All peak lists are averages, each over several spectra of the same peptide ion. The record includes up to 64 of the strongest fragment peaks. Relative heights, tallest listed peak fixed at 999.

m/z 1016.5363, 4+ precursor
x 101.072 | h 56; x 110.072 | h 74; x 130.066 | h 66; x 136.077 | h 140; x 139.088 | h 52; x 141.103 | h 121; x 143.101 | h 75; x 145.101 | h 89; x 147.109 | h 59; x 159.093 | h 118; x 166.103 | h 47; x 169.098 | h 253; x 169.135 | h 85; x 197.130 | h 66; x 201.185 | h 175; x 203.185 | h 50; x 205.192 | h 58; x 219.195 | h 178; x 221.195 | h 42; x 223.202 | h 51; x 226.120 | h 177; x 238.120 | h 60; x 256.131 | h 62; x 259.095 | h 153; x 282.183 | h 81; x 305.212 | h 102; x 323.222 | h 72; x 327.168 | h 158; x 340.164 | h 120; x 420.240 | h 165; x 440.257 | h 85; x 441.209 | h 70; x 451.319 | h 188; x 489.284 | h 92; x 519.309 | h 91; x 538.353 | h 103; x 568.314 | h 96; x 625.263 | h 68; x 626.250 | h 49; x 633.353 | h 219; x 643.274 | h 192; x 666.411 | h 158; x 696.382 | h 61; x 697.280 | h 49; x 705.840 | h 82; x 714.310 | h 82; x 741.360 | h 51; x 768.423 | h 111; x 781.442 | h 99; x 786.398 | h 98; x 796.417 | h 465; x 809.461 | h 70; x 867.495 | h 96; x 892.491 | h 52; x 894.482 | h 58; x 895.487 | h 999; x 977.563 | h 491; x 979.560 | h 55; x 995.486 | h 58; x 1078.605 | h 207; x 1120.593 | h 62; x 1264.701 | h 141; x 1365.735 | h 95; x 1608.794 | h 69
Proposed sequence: [+304.2054]-DVNYVPQNTSDAPAIPSAALQQLTWTPVDQSK[+304.2054]
Certainty: 90%
Mods: an iTRAQ 8-plex tag on the N-terminus and an iTRAQ 8-plex tag on K32
Molecular formula: C166[13C]14H284N46[15N]2O58
Theoretical neutral mass: 4062.1159 Da
Cleavages seen: 15 of 31
Order taken from the database: P6-Q7, N8-A12, P13-L23, P27-V28
What each peak is: 101.072 = immonium Q, 136.077 = immonium Y, 141.103 = int(AP-CO), 159.093 = immonium W, 169.098 = int(AP), 169.135 = int(VP-CO), 197.130 = int(VP), 226.120 = int(PQ), 238.120 = int(PSA-H2O), 256.131 = int(PSA), 282.183 = int(PAI), 305.212 = intact tag, 327.168 = int(PSAA), 340.164 = int(PQN), 420.240 = b1, 440.257 = int(PSAAL), 441.209 = int(PQNT), 451.319 = y1, 489.284 = y6²⁺, 519.309 = b2, 538.353 = y2, 568.314 = int(PSAALQ), 633.353 = b3, 643.274 = int(PQNTSD), 666.411 = y3, 768.423 = a4, 781.442 = y4, 796.417 = b4, 867.495 = a5, 895.487 = b5, 977.563 = y6, 1078.605 = y7, 1120.593 = b7, 1264.701 = y8, 1365.735 = y9, 1608.794 = b12

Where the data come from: Biological source: Escherichia coli. Fragmentation = HCD.